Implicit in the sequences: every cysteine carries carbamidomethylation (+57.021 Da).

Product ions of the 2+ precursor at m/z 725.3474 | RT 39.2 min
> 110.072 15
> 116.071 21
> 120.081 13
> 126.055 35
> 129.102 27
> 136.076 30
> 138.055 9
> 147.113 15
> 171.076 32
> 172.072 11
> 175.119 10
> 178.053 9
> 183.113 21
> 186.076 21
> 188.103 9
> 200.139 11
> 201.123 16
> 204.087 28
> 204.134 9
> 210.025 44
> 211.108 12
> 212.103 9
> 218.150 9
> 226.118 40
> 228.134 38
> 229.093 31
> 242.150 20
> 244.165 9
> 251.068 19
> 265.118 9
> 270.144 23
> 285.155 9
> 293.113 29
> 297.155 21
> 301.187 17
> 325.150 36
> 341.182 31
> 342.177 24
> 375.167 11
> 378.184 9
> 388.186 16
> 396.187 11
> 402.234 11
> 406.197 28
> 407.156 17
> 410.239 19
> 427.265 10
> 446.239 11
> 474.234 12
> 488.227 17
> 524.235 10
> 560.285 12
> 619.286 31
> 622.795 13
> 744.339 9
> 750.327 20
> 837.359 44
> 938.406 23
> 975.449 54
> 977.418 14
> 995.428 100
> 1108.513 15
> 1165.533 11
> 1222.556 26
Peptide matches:
* LNGGLGTSMGCTGPK	99%
Modified residues: only the fixed ones | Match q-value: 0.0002 | Stretches of unproven order: L1-N2, G10-C11
Assigned peaks: 147.113 (y1), 244.165 (y2), 301.187 (y3), 402.234 (y4), 619.286 (y6), 750.327 (y7), 837.359 (y8), 938.406 (y9), 995.428 (y10), 1108.513 (y11), 1165.533 (y12), 1222.556 (y13), 228.134 (b2), 285.155 (b3), 342.177 (b4), 129.102 (y1-H2O), 977.418 (y10-H2O), 211.108 (b2-NH3), 325.150 (b4-NH3), 200.139 (a2), 229.093 (internal NGG)

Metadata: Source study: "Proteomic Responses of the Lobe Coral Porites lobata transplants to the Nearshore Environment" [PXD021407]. Species: Porites lobata. Recorded for this sample: material: coral fragment; extract: host S9 post-mitochondrial protein fraction, tryptic digest. The sample was digested using trypsin. How were the spectra acquired? On Q Exactive, using HCD.